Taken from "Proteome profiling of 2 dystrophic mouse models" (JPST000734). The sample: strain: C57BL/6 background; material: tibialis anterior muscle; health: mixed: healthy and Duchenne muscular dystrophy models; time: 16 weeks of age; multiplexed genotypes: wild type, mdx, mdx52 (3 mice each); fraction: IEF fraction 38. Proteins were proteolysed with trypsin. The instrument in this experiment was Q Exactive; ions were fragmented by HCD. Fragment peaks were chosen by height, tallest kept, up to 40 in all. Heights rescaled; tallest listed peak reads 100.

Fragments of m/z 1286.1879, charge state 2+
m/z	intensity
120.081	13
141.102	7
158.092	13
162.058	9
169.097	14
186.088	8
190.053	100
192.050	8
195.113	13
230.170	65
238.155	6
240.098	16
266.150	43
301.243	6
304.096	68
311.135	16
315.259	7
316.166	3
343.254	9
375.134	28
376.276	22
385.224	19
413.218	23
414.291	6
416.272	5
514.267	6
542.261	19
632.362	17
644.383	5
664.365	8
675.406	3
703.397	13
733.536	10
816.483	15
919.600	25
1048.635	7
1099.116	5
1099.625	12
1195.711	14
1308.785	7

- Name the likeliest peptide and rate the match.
  [Acetyl]-M[Oxidation]NAPPAFESFLLFEGEK[TMT6plex]K[TMT6plex]
Estimated probability: 0.99

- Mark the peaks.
  b1 190.053, b2 304.096, tag ion 230.170, int. APP 266.150, b3 375.134, y4 919.600, int. PPAF 413.218, y1 376.276, int. PPAFE 542.261, b2-CH4SO 240.098, b3-CH4SO 311.135, int. AP 169.097, y6 1195.711, int. PP 195.113, F immonium 120.081, int. NA-CO 158.092, y15++ isotope 1099.625, y2 733.536, a1 162.058, int. NA 186.088, y7 1308.785, y5 1048.635, int. AP-CO 141.102, y15++ 1099.116, int. PAF 316.166

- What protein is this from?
  DNA-directed RNA polymerase II subunit RPB11 (Polr2j, O08740), residues 1 to 18.

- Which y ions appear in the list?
  y1, y2, y4, y5, y6, y7 and y15.

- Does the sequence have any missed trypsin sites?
  missed=1; after K17.

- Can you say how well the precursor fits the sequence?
  Since the calculated m/z is 1286.1821, the error works out to +4.5 ppm.